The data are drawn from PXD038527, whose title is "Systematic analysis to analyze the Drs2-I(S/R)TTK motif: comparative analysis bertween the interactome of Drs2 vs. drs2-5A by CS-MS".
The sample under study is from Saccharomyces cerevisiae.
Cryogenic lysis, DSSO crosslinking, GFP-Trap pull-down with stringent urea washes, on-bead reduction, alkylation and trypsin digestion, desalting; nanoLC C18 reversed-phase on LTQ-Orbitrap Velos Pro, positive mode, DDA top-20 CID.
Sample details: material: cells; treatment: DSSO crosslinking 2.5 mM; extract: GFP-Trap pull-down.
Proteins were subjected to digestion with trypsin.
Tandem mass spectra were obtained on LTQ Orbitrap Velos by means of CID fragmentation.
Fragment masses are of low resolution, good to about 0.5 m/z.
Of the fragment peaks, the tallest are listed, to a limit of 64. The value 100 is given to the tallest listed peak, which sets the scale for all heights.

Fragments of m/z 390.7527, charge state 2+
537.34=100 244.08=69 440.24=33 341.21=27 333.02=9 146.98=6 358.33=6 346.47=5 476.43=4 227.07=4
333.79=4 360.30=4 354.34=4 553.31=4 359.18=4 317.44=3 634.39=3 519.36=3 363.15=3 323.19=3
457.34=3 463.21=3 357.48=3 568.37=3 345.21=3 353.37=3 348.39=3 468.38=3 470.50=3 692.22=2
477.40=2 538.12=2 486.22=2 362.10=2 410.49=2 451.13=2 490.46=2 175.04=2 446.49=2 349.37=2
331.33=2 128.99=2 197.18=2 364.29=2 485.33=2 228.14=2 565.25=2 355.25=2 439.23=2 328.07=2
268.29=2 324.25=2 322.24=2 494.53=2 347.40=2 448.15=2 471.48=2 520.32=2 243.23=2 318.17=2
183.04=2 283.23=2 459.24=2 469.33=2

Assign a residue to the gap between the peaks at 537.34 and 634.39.
The interval measures 97.05 and matches proline (P), residue mass 97.05.

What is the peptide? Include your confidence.
QVIPVPK, probability 0.90

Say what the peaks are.
146.98 = y1; 227.07 = y2-NH3; 244.08 = y2; 323.19 = b3-H2O; 341.21 = b3; 440.24 = y4; 519.36 = b5-H2O; 537.34 = b5; 553.31 = y5; 634.39 = b6

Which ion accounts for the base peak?
m/z 537.34 is identified as b5, representing the first 5 residues (QVIPV), charge 1+.

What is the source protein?
CWF19-like protein DRN1 (DRN1, P53255), residues 370 to 376.

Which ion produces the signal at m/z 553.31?
Peak m/z 553.31 -> y5: the last 5 residues (IPVPK), charge 1+.